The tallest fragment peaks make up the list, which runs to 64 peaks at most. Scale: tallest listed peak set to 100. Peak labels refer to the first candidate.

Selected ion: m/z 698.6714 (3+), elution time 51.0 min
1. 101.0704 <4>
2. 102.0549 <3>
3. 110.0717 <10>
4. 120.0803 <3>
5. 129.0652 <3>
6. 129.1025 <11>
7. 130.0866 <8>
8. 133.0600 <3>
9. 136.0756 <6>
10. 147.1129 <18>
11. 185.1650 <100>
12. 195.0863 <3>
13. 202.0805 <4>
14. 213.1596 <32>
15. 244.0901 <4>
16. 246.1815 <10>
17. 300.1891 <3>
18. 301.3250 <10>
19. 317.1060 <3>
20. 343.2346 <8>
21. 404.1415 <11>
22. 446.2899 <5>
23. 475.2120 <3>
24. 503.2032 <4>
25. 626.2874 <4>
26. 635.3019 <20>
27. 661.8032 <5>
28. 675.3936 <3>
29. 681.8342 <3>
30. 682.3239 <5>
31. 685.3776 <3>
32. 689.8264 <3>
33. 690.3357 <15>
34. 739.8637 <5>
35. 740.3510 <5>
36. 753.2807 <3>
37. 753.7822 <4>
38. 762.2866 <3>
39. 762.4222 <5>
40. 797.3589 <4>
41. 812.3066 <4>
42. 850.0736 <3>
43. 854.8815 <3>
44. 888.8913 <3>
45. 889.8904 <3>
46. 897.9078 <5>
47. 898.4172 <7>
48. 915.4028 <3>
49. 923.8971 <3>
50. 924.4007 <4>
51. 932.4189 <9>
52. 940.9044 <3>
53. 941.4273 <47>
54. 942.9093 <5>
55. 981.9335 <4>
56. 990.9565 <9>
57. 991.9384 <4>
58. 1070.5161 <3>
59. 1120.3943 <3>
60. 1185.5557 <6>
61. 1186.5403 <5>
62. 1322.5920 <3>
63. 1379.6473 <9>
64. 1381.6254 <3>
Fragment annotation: no assignments
Possible peptides: unidentified
Observed mass: 2092.992 Da

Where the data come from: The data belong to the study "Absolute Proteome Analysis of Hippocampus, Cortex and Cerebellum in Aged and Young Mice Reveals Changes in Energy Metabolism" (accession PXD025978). This one is from Mus musculus. Experimental condition: strain: C57BL/10J; extract: SDS lysate, MED FASP LysC and trypsin digest. Proteins were proteolysed with trypsin. The measurements used Q Exactive HF as the mass spectrometer and HCD for fragmentation.